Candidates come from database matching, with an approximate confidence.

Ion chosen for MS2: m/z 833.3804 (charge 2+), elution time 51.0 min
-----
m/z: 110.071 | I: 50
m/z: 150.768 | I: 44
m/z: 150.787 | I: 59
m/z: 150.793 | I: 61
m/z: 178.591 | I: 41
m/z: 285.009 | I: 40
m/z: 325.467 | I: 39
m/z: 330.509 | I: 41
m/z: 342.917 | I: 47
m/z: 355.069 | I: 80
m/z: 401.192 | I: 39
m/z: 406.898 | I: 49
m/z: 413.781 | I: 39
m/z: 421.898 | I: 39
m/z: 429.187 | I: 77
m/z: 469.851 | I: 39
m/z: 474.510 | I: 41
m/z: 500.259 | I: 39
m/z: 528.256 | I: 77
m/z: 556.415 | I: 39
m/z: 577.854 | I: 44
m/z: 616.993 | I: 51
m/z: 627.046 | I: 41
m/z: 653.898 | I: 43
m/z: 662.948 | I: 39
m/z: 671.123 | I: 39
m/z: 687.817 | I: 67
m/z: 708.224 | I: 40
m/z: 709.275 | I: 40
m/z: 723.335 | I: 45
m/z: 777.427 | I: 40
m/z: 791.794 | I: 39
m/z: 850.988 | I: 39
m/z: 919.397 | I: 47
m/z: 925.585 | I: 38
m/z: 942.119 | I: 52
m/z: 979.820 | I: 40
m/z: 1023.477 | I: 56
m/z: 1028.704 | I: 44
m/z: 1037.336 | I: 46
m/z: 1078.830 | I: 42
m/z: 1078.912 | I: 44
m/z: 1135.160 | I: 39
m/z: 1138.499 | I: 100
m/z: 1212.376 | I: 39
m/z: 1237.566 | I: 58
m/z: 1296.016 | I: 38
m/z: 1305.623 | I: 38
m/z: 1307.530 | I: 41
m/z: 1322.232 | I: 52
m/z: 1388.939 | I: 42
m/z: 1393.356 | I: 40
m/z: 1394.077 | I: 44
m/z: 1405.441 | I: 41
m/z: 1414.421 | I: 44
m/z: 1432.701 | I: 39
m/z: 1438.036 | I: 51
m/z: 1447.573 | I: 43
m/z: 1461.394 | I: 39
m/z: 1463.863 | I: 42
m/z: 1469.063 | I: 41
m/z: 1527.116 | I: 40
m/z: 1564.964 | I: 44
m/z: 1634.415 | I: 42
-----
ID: GYAHVDFESADQAQK - fairly confident
PTMs: none | Chemical formula: C72H104N20O26 | Theoretical neutral mass: 1664.7431 Da | Mass error: +1.9 ppm | Intensity explained: 22% | Backbone bonds with an ion: 6 of 14 | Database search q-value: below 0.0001 | Source protein: RRM domain-containing protein (CHLRE_06g275100v5, A0A2K3DNK6) | Location: 289-303 | Protein's organism: Chlamydomonas reinhardtii | Stretches of unproven order: G1-Y2, F7-E8, S9-K15
Ion assignments:
110.071,H immonium
401.192,a4
429.187,b4
500.259,a5
528.256,b5
687.817,y12^2+
723.335,y13^2+
919.397,b8
1023.477,y9
1138.499,y10
1237.566,y11

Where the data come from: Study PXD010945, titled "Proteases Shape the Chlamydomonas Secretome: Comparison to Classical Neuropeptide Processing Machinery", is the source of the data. The sample comes from Chlamydomonas reinhardtii. Conditions of this sample: material: soluble secretome of mating gametes; extract: SDS-PAGE gel slice, tryptic digest. The proteins underwent trypsin digestion. The peptides were measured on Orbitrap Fusion.